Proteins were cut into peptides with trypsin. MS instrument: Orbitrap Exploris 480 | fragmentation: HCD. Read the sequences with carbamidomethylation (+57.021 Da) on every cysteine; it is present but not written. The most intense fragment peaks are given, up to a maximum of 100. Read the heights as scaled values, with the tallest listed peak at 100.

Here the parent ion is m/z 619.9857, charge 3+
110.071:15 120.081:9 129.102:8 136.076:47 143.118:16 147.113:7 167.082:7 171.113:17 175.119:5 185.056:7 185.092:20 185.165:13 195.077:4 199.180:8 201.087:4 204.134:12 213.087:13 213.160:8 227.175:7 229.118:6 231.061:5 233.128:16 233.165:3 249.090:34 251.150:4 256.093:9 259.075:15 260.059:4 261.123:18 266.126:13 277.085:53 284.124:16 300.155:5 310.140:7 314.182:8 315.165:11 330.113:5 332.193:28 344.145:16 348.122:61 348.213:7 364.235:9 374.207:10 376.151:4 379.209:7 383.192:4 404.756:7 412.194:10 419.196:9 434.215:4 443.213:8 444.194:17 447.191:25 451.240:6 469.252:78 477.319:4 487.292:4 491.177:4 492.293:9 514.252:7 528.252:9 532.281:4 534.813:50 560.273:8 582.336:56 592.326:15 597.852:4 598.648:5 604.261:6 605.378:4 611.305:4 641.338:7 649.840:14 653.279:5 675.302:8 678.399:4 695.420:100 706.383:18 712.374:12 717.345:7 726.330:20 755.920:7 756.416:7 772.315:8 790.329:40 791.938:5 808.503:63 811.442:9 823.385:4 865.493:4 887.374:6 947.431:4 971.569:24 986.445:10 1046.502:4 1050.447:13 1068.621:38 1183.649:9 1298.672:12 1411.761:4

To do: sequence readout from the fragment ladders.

The precursor sits at m/z 619.9857 with charge 3+, so the neutral mass is 1856.935 Da.

y series read C-terminus first; origin at water plus a proton (19.018):
y1 147.113: +128.095 = K
y2 204.134: +57.021 = G
y3 332.193: +128.059 = Q
y4 469.252: +137.059 = H
y5 582.336: +113.084 = L/I
y6 695.420: +113.084 = L/I
y7 808.503: +113.083 = L/I
y8 971.569: +163.066 = Y
y9 1068.621: +97.052 = P
y10 1183.649: +115.028 = D
y11 1298.672: +115.023 = D
y12 1411.761: +113.089 = L/I
Last y ion to whole peptide (MH+): 446.18 = unidentified residues

b series read N-terminus first; origin at a proton (1.007):
b2 277.085: +276.078 = a gap (could be E + M(+15.99), in either order)
b3 348.122: +71.037 = A
b4 447.191: +99.069 = V
b5 560.273: +113.082 = L/I
b6 675.302: +115.029 = D
b7 790.329: +115.027 = D
b8 887.374: +97.045 = P
b9 1050.447: +163.073 = Y

The steps fix <276.078>AVLDDPYLLLHQGK, where a mass stands for residues that they leave open. Leu and Ile weigh the same, so both are written L.

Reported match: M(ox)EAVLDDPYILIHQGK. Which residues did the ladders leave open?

M(ox)E weighs 276.078, for the gap of 276.078.
Its calculated mass is 1856.934 Da, and the precursor gives 1856.935.

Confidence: high
Labelled peaks: 147.113 y1 | 204.134 y2 | 332.193 y3 | 469.252 y4 | 582.336 y5 | 695.420 y6 | 348.213 y6(2+) | 808.503 y7 | 404.756 y7(2+) | 971.569 y8 | 1068.621 y9 | 534.813 y9(2+) | 1183.649 y10 | 592.326 y10(2+) | 1298.672 y11 | 649.840 y11(2+) | 1411.761 y12 | 706.383 y12(2+) | 755.920 y13(2+) | 277.085 b2 | 348.122 b3 | 447.191 b4 | 560.273 b5 | 675.302 b6 | 790.329 b7 | 887.374 b8 | 1050.447 b9 | 129.102 y1-H2O | 314.182 y3-H2O | 315.165 y3-NH3 | 451.240 y4-H2O | 678.399 y6-NH3 | 213.087 b2-CH4SO | 259.075 b2-H2O | 284.124 b3-CH4SO | 330.113 b3-H2O | 383.192 b4-CH4SO | 611.305 b6-CH4SO | 726.330 b7-CH4SO | 772.315 b7-H2O | 823.385 b8-CH4SO | 986.445 b9-CH4SO | 249.090 a2 | 419.196 a4 | 532.281 a5 | 598.648 precursor-CH4SO(3+) | 143.118 internal AV-CO | 171.113 internal AV | 185.165 internal VL-CO | 199.180 internal IL-CO | 201.087 internal EA | 213.160 internal VL | 227.175 internal IL | 229.118 internal LD | 231.061 internal DD | 233.128 internal PY-CO | 251.150 internal IH | 261.123 internal PY | 266.126 internal HQ | 300.155 internal EAV | 344.145 internal LDD | 364.235 internal LIH | 374.207 internal PYI | 376.151 internal DPY | 379.209 internal IHQ | 443.213 internal VLDD | 477.319 internal ILIH | 487.292 internal PYIL | 491.177 internal DDPY | 492.293 internal LIHQ | 110.071 H immonium | 136.076 Y immonium | 756.416 y13(2+) iso1